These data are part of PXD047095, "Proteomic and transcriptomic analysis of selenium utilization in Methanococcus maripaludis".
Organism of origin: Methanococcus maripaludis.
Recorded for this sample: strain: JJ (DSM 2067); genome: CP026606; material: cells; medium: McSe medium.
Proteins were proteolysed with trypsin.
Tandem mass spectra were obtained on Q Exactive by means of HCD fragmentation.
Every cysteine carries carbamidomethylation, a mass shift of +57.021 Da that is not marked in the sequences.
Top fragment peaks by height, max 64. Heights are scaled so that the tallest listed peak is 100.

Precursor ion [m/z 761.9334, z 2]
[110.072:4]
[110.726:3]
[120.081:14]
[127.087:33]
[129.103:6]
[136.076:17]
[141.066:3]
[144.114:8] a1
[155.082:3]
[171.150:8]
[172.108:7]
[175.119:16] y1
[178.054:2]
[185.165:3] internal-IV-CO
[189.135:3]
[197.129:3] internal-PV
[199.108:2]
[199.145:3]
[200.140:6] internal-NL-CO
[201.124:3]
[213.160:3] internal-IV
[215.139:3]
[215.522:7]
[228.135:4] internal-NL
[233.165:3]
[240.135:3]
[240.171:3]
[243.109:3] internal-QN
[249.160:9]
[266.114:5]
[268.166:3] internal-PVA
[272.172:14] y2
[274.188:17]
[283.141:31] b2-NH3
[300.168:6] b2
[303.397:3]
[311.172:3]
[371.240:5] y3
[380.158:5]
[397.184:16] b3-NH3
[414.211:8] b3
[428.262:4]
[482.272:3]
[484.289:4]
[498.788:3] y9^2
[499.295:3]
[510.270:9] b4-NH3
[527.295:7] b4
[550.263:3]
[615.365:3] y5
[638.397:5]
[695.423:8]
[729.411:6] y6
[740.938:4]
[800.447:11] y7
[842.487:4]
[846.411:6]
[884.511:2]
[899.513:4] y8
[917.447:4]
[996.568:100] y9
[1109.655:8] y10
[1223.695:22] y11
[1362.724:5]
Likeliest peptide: K[Carbamyl]QNLPVANMIVPR, strong; [Carbamyl]-KQNLPVANMIVPR, very weak
The peaks do not settle the modification site.
Mods: carbamylation on K1 | Molecular formula: C66H115N21O18S | Calculated monoisotopic mass: 1521.8450 Da | Error: +4.8 ppm | Bonds covered: 10 of 12 | Protein match: 2,3-bisphosphoglycerate-independent phosphoglycerate mutase (apgM, Q6LXB3) | Position in protein: 209-221 | Taxon: Methanococcus maripaludis | Order not fixed by the main ion series: K1-Q2, M9-I10